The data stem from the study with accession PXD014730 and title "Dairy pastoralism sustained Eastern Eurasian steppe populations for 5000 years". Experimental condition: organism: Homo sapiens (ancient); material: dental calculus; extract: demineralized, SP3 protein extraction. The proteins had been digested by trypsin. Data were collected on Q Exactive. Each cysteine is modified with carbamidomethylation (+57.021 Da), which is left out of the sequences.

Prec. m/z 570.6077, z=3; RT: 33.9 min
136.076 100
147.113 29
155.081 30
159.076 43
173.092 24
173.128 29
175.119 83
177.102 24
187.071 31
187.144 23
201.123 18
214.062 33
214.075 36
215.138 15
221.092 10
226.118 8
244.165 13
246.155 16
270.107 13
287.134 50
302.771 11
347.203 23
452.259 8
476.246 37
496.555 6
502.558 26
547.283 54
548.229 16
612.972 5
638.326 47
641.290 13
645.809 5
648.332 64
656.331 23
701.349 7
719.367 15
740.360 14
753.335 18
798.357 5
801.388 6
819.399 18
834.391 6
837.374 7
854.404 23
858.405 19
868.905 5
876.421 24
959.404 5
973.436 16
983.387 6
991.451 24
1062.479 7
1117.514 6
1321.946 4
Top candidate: unidentified